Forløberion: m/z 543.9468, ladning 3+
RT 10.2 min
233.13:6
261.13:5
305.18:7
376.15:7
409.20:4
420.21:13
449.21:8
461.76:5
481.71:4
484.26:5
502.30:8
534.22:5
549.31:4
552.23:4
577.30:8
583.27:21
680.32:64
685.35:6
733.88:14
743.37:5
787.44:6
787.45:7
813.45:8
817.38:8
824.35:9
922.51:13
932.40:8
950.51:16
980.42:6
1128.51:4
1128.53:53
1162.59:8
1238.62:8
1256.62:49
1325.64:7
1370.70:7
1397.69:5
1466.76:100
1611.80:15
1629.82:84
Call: YPIKPVDHPYDASK
ID confidence: 0.99
Intensity explained: 84%
Protein match: Uncharacterized protein (Amuc_1786, B2UMP8)
Location: 132-145
Protein's organism: Akkermansia muciniphila
Assigned peaks:
y(3) 305.18
y(4) 420.21
y(5) 583.27
y(6) 680.32
y(7) 817.38
y(7)++ 409.20
y(8) 932.40
y(10) 1128.53
y(11) 1256.62
y(12)++ 685.35
y(13) 1466.76
y(13)++ 733.88
b(2) 261.13
b(4) 502.30
b(7) 813.45
b(8) 950.51
b(11) 1325.64
y(11)-H2O 1238.62
a(2) 233.13
a(8) 922.51
precursor 1629.82
int PYD 376.15
int PVDH 449.21
int PYDAS 534.22

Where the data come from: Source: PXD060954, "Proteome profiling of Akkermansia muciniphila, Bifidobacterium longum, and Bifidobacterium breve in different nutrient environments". Material from Akkermansia muciniphila ATCC BAA-835 was analysed. Digestion protease: trypsin. Note that the instrument was timsTOF Pro.